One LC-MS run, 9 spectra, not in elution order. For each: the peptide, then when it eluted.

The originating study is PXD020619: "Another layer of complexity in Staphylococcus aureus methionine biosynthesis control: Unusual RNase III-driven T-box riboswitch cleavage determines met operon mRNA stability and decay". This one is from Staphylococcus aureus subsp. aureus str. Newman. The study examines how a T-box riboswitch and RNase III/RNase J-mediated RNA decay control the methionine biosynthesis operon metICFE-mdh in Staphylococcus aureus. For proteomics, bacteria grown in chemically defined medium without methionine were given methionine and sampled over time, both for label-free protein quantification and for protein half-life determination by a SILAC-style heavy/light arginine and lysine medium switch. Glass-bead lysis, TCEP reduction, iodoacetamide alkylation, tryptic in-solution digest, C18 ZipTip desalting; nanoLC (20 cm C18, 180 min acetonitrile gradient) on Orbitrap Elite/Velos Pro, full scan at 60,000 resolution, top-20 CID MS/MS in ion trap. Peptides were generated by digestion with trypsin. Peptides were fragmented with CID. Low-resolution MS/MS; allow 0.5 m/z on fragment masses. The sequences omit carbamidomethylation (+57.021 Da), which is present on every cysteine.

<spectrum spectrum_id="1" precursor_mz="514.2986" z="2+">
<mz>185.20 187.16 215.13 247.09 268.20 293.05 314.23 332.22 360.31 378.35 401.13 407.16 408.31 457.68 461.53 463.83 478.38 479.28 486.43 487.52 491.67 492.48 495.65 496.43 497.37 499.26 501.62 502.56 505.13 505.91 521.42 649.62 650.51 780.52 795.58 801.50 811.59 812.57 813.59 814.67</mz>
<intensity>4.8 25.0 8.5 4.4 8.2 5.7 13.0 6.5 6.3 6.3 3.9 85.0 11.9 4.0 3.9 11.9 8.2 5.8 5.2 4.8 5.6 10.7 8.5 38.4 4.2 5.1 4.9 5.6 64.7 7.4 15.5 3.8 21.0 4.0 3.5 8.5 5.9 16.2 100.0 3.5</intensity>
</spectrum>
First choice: TIYEISK[Label:13C(6)15N(2)]R[Label:13C(6)15N(4)] (confidence 0.99)
Fragment ions: 185.20 [y(1)]; 187.16 [a(2)]; 215.13 [b(2)]; 360.31 [b(3)-H2O]; 378.35 [b(3)]; 407.16 [y(6)(2+)]; 408.31 [y(3)]; 463.83 [y(7)(2+)]; 505.13 [prec-H2O(2+)]; 521.42 [y(4)]; 650.51 [y(5)]; 795.58 [y(6)-H2O]; 813.59 [y(6)]; 814.67 [y(6)+i]
RT (min): 34.2

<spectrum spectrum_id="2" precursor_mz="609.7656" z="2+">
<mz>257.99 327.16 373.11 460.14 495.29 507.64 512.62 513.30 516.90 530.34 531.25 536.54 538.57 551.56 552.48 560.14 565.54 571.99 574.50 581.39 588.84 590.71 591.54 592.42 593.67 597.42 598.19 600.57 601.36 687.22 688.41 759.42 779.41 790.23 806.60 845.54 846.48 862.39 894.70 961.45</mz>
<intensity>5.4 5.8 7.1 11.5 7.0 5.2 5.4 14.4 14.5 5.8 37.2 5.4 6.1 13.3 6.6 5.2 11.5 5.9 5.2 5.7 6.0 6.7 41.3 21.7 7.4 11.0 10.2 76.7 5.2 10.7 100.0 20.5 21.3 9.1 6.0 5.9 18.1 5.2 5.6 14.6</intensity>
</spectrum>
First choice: DAADSAPSFGDR[Label:13C(6)15N(4)] (confidence 0.99)
Fragment ions: 373.11 [b(4)]; 460.14 [b(5)]; 513.30 [b(6)-H2O]; 516.90 [y(10)(2+)]; 531.25 [b(6)]; 591.54 [y(5)]; 600.57 [prec-H2O(2+)]; 688.41 [y(6)]; 759.42 [y(7)]; 846.48 [y(8)]; 862.39 [b(9)]; 961.45 [y(9)]
RT (min): 56.1

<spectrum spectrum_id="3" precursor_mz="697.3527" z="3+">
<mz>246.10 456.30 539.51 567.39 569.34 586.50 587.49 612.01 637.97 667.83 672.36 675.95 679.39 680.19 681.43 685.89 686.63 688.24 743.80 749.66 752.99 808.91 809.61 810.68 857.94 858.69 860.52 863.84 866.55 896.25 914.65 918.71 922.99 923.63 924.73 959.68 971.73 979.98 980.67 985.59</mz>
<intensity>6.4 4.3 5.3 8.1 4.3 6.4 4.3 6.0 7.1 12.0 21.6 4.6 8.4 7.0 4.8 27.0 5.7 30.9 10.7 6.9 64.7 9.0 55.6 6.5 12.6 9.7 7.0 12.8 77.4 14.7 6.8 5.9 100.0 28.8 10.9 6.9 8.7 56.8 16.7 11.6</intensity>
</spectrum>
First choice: MNLNIETTTQDK[Label:13C(6)15N(2)]FYEVK[Label:13C(6)15N(2)] (confidence 0.99)
Fragment ions: 246.10 [b(2)]; 456.30 [b(4)-NH3]; 569.34 [b(5)-NH3]; 586.50 [b(5)]; 637.97 [y(10)(2+)]; 679.39 [y(11)-H2O(2+)]; 688.24 [y(11)(2+)]; 743.80 [y(12)-H2O(2+)]; 752.99 [y(12)(2+)]; 809.61 [y(13)(2+)]; 866.55 [y(14)(2+)]; 922.99 [y(15)(2+)]; 959.68 [b(16)-H2O(2+)]; 979.98 [y(16)(2+)]
RT (min): 85.3

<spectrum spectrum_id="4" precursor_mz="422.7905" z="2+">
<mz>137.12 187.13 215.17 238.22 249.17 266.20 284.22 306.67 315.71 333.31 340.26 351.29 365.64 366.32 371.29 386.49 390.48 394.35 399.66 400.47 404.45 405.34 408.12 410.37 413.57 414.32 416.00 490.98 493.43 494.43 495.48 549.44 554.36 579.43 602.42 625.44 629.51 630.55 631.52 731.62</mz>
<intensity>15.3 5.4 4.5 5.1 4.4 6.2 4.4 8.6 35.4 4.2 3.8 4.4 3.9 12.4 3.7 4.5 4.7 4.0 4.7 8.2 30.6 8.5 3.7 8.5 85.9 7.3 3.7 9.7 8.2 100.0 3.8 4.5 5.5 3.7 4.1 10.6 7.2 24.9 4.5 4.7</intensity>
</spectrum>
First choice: LTK[Label:13C(6)15N(2)]PLVR[Label:13C(6)15N(4)] (confidence 0.98)
Fragment ions: 187.13 [a(2)]; 215.17 [b(2)]; 266.20 [y(2)-H2O]; 284.22 [y(2)]; 315.71 [y(5)(2+)]; 333.31 [b(3)-H2O]; 351.29 [b(3)]; 366.32 [y(6)(2+)]; 413.57 [prec-H2O(2+)]; 494.43 [y(4)]; 495.48 [y(4)+i]; 630.55 [y(5)]; 631.52 [y(5)+i]; 731.62 [y(6)]
RT (min): 21.1

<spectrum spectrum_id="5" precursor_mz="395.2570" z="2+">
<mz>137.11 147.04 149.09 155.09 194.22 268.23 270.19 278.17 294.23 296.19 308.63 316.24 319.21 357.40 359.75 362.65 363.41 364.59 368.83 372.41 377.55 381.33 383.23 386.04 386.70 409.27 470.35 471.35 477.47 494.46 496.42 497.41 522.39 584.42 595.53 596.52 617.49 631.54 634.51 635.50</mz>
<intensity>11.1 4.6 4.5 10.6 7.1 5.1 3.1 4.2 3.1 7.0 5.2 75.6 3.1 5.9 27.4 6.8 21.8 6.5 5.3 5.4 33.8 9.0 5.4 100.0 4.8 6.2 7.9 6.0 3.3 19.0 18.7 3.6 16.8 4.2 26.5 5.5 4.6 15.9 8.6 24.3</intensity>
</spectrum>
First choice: ASHILIK[Label:13C(6)15N(2)] (confidence 0.99)
Fragment ions: 137.11 [y(1)-H2O]; 155.09 [y(1)]; 278.17 [b(3)-H2O]; 296.19 [b(3)]; 316.24 [y(5)(2+)]; 359.75 [y(6)(2+)]; 363.41 [y(3)-H2O]; 364.59 [y(3)-H2O+i]; 381.33 [y(3)]; 386.04 [prec-H2O(2+)]; 409.27 [b(4)]; 477.47 [y(4)-NH3]; 494.46 [y(4)]; 522.39 [b(5)]; 617.49 [b(6)-H2O]; 631.54 [y(5)]; 635.50 [b(6)]
RT (min): 22.3

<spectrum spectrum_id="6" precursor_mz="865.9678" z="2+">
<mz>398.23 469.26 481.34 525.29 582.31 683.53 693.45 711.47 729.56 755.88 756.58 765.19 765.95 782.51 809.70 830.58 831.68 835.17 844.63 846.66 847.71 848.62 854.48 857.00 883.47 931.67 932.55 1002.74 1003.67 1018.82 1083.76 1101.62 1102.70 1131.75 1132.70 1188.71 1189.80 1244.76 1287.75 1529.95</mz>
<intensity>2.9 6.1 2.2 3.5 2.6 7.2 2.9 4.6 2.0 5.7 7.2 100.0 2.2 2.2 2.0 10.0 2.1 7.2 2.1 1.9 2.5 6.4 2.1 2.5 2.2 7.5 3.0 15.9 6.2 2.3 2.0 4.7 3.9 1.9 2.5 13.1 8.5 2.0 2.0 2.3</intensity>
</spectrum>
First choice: TTPSGVSVATFTLAVNR[Label:13C(6)15N(4)] (confidence 0.99)
Fragment ions: 398.23 [y(3)]; 469.26 [y(4)]; 525.29 [b(6)-H2O]; 582.31 [y(5)]; 683.53 [y(6)]; 711.47 [b(8)-H2O]; 729.56 [b(8)]; 765.19 [y(15)(2+)]; 782.51 [b(9)-H2O]; 830.58 [y(7)]; 831.68 [y(7)+i]; 857.00 [prec-H2O(2+)]; 883.47 [b(10)-H2O]; 931.67 [y(8)]; 932.55 [y(8)+i]; 1002.74 [y(9)]; 1003.67 [y(9)+i]; 1083.76 [y(10)-H2O]; 1101.62 [y(10)]; 1102.70 [y(10)+i]; 1131.75 [b(12)-H2O]; 1188.71 [y(11)]; 1189.80 [y(11)+i]; 1244.76 [b(13)-H2O]; 1287.75 [y(12)]; 1529.95 [b(16)-NH3]
RT (min): 97.0

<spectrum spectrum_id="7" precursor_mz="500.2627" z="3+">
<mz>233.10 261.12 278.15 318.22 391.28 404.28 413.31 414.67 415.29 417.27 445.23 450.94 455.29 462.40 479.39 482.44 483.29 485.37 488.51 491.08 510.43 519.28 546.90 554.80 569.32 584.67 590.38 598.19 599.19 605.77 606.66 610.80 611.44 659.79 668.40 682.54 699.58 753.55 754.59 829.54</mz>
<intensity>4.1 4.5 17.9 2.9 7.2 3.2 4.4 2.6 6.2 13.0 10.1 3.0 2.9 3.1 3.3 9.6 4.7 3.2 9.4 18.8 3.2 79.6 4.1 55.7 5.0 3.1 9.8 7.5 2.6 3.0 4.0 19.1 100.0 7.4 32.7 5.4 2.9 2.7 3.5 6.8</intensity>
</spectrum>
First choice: YNLAPDELEK[Label:13C(6)15N(2)]YK[Label:13C(6)15N(2)] (confidence 0.99)
Fragment ions: 261.12 [b(2)-NH3]; 278.15 [b(2)]; 318.22 [y(2)]; 391.28 [b(3)]; 413.31 [y(6)(2+)]; 445.23 [b(4)-NH3]; 519.28 [y(8)(2+)]; 554.80 [y(9)(2+)]; 611.44 [y(10)(2+)]; 668.40 [y(11)(2+)]
RT (min): 72.2

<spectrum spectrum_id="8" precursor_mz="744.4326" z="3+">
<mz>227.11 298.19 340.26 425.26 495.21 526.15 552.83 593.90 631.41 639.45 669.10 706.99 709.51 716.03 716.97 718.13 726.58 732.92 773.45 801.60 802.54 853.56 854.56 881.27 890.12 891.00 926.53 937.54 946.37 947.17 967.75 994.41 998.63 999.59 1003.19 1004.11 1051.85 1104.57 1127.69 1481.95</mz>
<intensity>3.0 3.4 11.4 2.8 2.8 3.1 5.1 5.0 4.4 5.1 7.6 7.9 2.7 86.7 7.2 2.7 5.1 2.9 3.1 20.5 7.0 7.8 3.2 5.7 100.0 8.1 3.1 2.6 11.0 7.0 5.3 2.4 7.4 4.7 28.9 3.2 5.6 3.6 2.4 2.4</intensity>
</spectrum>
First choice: ILLIPK[Label:13C(6)15N(2)]DPNDDK[Label:13C(6)15N(2)]DVIVEIR[Label:13C(6)15N(4)] (confidence 0.99)
Fragment ions: 227.11 [b(2)]; 298.19 [y(2)]; 340.26 [b(3)]; 552.83 [y(9)(2+)]; 631.41 [y(16)(3+)]; 639.45 [y(5)]; 669.10 [y(17)(3+)]; 716.03 [y(12)(2+)]; 773.45 [y(13)(2+)]; 801.60 [b(7)]; 802.54 [b(7)+i]; 853.56 [y(7)]; 854.56 [y(7)+i]; 890.12 [y(15)(2+)]; 937.54 [y(16)-H2O(2+)]; 946.37 [y(16)(2+)]; 967.75 [b(17)(2+)]; 1003.19 [y(17)(2+)]; 1104.57 [y(9)]; 1127.69 [b(10)]
RT (min): 98.9

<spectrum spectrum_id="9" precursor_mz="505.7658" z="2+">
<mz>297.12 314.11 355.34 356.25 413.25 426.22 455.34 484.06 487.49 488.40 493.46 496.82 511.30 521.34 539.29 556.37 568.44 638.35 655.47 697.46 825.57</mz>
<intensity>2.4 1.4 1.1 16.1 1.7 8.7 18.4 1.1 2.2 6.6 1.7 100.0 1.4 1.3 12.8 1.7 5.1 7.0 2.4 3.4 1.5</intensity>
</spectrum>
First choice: QGQEIVGNR[Label:13C(6)15N(4)] (confidence 0.99)
Fragment ions: 297.12 [b(3)-NH3]; 356.25 [y(3)]; 426.22 [b(4)-NH3]; 455.34 [y(4)]; 496.82 [prec-H2O(2+)]; 539.29 [b(5)-NH3]; 556.37 [b(5)]; 568.44 [y(5)]; 638.35 [b(6)-NH3]; 655.47 [b(6)]; 697.46 [y(6)]
RT (min): 25.0